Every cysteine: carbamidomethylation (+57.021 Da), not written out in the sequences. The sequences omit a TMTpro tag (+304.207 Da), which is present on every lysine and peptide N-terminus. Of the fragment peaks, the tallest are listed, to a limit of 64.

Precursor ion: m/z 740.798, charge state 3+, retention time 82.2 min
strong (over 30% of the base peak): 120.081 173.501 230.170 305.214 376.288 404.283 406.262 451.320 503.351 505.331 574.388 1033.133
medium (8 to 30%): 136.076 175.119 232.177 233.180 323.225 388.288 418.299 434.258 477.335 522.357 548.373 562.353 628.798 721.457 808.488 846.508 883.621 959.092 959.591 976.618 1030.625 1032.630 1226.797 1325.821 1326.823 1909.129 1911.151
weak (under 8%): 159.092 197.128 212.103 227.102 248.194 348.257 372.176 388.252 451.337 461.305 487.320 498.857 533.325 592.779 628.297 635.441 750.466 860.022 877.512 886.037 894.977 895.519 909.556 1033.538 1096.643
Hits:
1) VVAFSSVTELKK [firm]
Modifications: only the fixed ones; Elemental formula: C84[13C]21H177N17[15N]6O27; Intensity explained: 40%; Taxon: Rattus norvegicus; Neutral mass: 2219.372 Da; Order not shown by the fragments: T8-E9
What each peak is: 451.32 (y1), 883.62 (y2), 498.86 (y3^2), 1226.80 (y5), 750.47 (y8^2), 404.28 (b1), 503.35 (b2), 574.39 (b3), 721.46 (b4), 808.49 (b5), 895.52 (b6), 877.51 (b6-H2O), 376.29 (a1), 120.08 (immonium F), 305.21 (cleaved tag)

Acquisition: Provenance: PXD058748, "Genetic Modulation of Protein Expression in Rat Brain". Sampled organism(s): Rattus norvegicus. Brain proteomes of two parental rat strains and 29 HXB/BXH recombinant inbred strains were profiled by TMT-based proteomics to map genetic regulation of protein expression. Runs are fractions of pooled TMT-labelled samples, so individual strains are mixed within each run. Experimental condition: material: whole brain. Proteins were digested with trypsin. Note that the data were acquired on Orbitrap Fusion with HCD fragmentation.